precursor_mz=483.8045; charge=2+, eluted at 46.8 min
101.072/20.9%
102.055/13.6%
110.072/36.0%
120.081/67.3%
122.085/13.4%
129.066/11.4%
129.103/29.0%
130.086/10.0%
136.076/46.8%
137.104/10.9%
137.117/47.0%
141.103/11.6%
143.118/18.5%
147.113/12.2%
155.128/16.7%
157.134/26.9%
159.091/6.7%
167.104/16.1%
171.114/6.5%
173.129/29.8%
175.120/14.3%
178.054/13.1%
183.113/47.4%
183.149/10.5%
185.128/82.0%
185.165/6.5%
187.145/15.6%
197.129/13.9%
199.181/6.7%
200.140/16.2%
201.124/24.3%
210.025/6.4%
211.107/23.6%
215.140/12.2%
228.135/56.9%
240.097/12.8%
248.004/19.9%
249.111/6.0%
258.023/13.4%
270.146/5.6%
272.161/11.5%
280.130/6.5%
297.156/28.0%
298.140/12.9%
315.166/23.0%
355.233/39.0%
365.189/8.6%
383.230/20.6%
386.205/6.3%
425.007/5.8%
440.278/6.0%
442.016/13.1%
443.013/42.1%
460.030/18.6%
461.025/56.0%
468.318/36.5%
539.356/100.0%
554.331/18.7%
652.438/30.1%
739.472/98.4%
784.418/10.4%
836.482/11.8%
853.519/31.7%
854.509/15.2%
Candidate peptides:
* LNSLAIGLR(+10) 99%
Mods: a heavy SILAC label on R9
Formula: C36[13C]6H77N9[15N]4O12
Calculated mass: 965.5897 Da
Error: +4.9 ppm
Matched intensity: 40%
Backbone bonds with an ion: 7 of 8
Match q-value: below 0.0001
Observed mass: 965.594 Da
Order taken from the database: G7-L8
Fragment assignments: y1 185.128, a2 200.140, b2-NH3 211.107, b2 228.135, int. SLA 272.161, b3-H2O 297.156, b3-NH3 298.140, b3 315.166, y3 355.233, int. NSLA 386.205, y4 468.318, y5 539.356, y6 652.438, y7 739.472, y8-NH3 836.482, y8 853.519

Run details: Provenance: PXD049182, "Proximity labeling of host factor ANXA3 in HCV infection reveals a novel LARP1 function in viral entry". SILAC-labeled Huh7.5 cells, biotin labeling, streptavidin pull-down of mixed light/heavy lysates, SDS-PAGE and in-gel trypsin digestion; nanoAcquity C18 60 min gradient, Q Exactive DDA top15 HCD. Conditions of this sample: organism: Homo sapiens; hepatitis C virus; strain: Huh7.5; material: cell lysate streptavidin pull-down; extract: biotinylated proteins, streptavidin enrichment, in-gel trypsin digest. Proteins were cut into peptides with trypsin. Recorded with HCD fragmentation (instrument: Q Exactive).